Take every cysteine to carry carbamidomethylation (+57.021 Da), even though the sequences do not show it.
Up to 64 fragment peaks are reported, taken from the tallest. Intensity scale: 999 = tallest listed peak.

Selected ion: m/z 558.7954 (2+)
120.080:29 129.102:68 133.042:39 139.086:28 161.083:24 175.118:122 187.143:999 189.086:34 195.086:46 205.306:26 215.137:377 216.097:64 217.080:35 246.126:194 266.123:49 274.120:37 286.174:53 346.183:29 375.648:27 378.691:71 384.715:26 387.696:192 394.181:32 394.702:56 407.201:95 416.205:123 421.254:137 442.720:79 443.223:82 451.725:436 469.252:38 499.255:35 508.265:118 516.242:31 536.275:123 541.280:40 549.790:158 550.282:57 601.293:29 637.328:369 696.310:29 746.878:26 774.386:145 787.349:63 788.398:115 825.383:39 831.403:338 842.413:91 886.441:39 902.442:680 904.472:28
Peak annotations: a2 at 187.143, y8 at 902.442, y8++ at 451.725, b2 at 215.137, y5 at 637.328, y7 at 831.403, y6++ at 387.696, precursor-H2O++ at 549.790, y6 at 774.386, y3 at 421.254, y7++ at 416.205, y4 at 536.275, y1 at 175.118, y9++ at 508.265, y7-H2O++ at 407.201, y8-H2O++ M+1 at 443.223, y8-H2O++ at 442.720, y6-H2O++ at 378.691, precursor-NH3++ at 550.282, b3 at 286.174, internal AGH at 266.123, internal GH at 195.086, b8-H2O at 825.383, internal TD at 217.080, y9-H2O++ at 499.255, internal TD-CO at 189.086, F immonium at 120.080
Ranked matches:
1) TLAGHTDFVR (99%)
Monoisotopic mass: 1115.5724 Da; Error: +3.5 ppm; Bond coverage: 8 of 9; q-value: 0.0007; Source protein: Protein SEC13 homolog (npp-20, Q9N4A7); Residues: 199-208; Organism: Caenorhabditis elegans; Measured neutral mass: 1115.576 Da

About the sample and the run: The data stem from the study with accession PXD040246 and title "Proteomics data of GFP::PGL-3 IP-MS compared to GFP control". The sample was obtained from Caenorhabditis elegans. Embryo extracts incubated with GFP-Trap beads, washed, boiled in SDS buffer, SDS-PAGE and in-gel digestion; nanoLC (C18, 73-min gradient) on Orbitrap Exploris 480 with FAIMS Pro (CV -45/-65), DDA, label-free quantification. The proteins underwent trypsin digestion. Acquired on Orbitrap Exploris 480 with HCD.